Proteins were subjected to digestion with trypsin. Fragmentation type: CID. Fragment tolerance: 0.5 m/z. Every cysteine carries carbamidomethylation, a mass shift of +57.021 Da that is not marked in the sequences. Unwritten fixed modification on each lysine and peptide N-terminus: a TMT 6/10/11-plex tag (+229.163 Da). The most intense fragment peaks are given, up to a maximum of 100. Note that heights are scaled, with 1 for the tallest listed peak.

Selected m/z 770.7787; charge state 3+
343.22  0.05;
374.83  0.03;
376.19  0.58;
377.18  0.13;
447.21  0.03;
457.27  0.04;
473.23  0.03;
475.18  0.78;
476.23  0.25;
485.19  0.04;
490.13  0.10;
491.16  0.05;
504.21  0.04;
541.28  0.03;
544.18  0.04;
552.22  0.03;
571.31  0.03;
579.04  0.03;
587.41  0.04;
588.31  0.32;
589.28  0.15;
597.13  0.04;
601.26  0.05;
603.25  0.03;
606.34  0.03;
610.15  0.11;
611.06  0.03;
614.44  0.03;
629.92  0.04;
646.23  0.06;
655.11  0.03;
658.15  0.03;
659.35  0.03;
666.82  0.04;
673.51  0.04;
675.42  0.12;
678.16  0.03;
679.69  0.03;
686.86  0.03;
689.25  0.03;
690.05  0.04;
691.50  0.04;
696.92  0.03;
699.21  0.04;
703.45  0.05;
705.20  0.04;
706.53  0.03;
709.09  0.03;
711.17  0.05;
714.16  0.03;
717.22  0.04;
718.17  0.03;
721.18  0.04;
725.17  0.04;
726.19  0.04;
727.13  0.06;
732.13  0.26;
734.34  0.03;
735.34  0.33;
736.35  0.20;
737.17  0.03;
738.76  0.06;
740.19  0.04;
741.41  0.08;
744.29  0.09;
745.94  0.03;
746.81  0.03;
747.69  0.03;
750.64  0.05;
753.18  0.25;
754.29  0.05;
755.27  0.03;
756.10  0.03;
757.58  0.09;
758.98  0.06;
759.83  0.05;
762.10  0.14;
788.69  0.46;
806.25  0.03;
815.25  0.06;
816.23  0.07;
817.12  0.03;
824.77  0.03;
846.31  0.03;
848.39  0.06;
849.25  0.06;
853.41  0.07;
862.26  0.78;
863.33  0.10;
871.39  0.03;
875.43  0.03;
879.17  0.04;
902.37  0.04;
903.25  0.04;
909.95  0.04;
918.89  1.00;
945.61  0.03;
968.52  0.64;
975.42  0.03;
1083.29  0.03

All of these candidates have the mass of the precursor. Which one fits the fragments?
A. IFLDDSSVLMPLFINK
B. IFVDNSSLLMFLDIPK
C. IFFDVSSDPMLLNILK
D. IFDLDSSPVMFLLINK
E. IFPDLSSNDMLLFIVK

The answer is IFPDLSSNDMLLFIVK, option E.

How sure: almost certain
Annotated peaks:
ion	m/z
y1	376.19
y1 isotope	377.18
y2	475.18
y2 isotope	476.23
b2	490.13
y3	588.31
y3 isotope	589.28
b9 2+	610.15
b10 2+	675.42
b11 2+	732.13
y4	735.34
y4 isotope	736.35
b12 2+	788.69
b5	815.25
y5	848.39
y13 2+ or b13 2+	862.26
b6	902.37
b14 2+	918.89
b15 2+	968.52